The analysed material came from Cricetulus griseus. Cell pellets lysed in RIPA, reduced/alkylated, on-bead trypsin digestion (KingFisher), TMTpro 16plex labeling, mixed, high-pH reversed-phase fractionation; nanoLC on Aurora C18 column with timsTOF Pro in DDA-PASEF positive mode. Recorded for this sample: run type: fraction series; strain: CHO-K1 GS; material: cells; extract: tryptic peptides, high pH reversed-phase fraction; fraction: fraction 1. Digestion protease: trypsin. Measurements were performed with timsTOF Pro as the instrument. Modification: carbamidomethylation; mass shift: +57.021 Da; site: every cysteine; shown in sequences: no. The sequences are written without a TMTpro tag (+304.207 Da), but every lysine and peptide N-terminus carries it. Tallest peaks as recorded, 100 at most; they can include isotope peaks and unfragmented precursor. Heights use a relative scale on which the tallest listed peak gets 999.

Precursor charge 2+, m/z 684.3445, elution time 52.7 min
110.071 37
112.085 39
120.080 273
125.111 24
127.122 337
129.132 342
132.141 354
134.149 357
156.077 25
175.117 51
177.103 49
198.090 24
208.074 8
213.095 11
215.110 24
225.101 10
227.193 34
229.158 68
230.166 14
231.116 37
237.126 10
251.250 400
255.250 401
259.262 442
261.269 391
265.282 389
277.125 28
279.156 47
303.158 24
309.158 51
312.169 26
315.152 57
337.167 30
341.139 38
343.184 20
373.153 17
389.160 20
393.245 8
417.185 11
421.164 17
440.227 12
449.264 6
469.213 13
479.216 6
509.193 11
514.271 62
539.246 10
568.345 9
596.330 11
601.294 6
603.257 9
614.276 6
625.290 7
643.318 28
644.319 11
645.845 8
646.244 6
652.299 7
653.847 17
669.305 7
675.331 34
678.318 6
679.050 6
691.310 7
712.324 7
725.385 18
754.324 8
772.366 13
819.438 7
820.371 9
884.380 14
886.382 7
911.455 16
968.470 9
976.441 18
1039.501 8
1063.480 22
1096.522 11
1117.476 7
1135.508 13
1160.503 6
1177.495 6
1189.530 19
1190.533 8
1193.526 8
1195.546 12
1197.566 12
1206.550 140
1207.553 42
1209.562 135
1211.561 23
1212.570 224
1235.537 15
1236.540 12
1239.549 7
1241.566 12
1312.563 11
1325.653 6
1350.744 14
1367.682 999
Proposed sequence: SGFEEGGAGPR, probable, 90%
PTMs: only the fixed ones
Chemical formula: C52[13C]7H91N15[15N]2O20
Theoretical neutral mass: 1366.6802 Da
Mass error: -4.2 ppm
Intensity explained: 44%
Bonds covered: 10 of 10
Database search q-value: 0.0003
Source protein: GRB10 interacting GYF protein 1 (Gigyf1, A0A3L7HM07)
Observed mass: 1366.674 Da
What each peak is: y1 +R (175.12); y6 (514.27); y7 +E (643.32); y8 +E (772.37); y10 +GF (976.44); b2 +SG (449.26); b3 +F (596.33); b4 +E (725.39); b6 +EG (911.46); b7 +G (968.47); b8 +A (1039.50); b9 +G (1096.52); y3-NH3 (312.17); y5-NH3 (440.23); a3 (568.35); parent-H2O 2+ (675.33); parent (1367.68); imm(F) (120.08); reporter (127.12); reporter (129.13); reporter (132.14); reporter (134.15); y7 iso1 (644.32)